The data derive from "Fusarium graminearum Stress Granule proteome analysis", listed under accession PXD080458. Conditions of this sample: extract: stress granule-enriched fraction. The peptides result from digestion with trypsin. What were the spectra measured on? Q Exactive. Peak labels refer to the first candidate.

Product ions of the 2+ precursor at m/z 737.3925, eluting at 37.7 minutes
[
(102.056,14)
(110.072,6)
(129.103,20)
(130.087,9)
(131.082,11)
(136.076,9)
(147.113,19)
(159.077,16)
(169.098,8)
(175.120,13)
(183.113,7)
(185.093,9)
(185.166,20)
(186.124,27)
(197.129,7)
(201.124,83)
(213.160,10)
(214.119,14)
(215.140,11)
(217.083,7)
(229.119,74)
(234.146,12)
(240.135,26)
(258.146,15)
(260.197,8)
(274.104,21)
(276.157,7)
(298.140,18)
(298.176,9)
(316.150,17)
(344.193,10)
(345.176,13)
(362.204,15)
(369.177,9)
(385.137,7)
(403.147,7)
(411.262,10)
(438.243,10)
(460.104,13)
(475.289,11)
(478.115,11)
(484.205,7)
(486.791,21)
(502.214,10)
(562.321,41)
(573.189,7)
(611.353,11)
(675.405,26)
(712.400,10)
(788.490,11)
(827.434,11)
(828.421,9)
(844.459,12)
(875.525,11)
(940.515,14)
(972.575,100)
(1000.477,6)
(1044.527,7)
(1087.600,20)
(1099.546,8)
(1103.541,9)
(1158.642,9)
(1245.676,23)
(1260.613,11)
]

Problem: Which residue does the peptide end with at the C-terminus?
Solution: The residue is lysine (K).

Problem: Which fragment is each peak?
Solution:
mz,ion
102.06,imm. E
129.10,y1-18
130.09,y1-17
131.08,internal-SA-28
147.11,y1
159.08,internal-SA
185.09,internal-PS
201.12,a2
217.08,internal-ES
229.12,b2
234.15,y2
274.10,internal-SAD
298.14,b3-18
298.18,internal-PSL
316.15,b3
344.19,y3-18
345.18,y3-17
362.20,y3
369.18,b4-18
403.15,internal-ESAD
411.26,internal-PSLI
475.29,y4
484.21,b5-18
486.79,y9(2+)
502.21,b5
562.32,y5
675.41,y6
788.49,y7
875.53,y8
972.58,y9
1087.60,y10
1158.64,y11
1245.68,y12

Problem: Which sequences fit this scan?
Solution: VESADPSLISIQSK, 99%

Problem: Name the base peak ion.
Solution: The ion observed at m/z 972.575 is y9. It represents the last 9 residues (PSLISIQSK), charge 1+.

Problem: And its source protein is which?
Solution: 37S ribosomal protein rsm22 (MDCFG202_LOCUS358354, A0A9N8WU83, Gibberella zeae), residues 309 to 322; the same sequence is also encoded elsewhere (other genes: 1).

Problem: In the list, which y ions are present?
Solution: y1, y2, y3, y4, y5, y6, y7, y8, y9, y10, y11 and y12.

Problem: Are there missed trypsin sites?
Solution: No site was missed.